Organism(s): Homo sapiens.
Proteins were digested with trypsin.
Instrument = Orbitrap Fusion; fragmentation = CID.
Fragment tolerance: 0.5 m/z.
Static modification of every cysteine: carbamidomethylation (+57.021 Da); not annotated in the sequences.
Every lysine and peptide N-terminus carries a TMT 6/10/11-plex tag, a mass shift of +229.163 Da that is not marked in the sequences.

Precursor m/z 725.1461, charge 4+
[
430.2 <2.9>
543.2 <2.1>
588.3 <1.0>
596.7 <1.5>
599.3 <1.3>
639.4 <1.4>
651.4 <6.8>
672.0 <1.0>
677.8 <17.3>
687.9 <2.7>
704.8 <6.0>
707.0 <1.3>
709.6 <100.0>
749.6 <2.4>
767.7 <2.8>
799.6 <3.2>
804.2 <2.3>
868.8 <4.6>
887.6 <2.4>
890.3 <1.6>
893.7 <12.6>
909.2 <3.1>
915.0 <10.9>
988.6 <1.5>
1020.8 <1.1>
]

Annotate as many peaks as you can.
430.2 → b2
543.2 → b6^2
677.8 → b12^3
749.6 → b14^3
799.6 → y9^2
893.7 → b10^2

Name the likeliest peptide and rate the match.
SLAKPETDKEQDSEM(ox)EK
Certainty: very strong

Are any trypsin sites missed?
Yes: after K9 (1 in all).

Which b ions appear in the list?
b2, b6, b10, b12 and b14.

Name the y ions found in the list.
y9.

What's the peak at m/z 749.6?
m/z 749.6: b14^3, the first 14 residues (SLAKPETDKEQDSE), charge 3+.